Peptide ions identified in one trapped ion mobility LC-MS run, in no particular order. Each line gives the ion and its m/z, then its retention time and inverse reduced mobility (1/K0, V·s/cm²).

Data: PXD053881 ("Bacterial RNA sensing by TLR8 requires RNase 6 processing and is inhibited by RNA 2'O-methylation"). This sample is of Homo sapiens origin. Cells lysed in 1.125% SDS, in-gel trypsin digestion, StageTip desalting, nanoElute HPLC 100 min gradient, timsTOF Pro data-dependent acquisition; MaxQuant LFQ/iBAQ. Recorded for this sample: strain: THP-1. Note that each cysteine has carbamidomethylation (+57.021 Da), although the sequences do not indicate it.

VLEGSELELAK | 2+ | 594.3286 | 42.8 min | 0.911
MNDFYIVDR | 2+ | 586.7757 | 51.8 min | 0.894
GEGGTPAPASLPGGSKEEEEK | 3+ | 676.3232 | 19.5 min | 0.867
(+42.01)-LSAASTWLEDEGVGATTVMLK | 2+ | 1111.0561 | 88.8 min | 1.252
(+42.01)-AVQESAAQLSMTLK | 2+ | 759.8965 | 74.1 min | 1.080
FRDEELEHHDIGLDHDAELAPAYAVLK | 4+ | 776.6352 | 65.8 min | 0.960
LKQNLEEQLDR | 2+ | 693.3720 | 21.0 min | 1.015
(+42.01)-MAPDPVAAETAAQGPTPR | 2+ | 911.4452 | 62.2 min | 1.200
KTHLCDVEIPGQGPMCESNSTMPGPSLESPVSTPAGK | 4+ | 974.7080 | 65.5 min | 0.929
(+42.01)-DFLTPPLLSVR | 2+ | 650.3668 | 89.8 min | 0.954
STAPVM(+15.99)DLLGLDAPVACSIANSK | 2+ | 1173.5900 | 82.6 min | 1.270
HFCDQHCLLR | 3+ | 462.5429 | 14.7 min | 0.775
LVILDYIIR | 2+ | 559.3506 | 85.6 min | 0.913
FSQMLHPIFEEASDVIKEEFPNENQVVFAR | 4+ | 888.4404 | 88.9 min | 0.999
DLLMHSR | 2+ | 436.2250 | 14.7 min | 0.799
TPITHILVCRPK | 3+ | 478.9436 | 26.9 min | 0.761
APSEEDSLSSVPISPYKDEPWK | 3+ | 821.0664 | 65.8 min | 0.961
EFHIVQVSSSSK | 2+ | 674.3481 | 28.0 min | 0.955
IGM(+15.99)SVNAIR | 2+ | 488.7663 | 35.8 min | 0.808
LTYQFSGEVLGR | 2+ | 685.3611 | 60.4 min | 0.984
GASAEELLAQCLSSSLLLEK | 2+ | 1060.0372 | 89.8 min | 1.229
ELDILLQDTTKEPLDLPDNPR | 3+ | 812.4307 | 78.2 min | 0.938
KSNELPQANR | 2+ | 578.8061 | 6.7 min | 0.883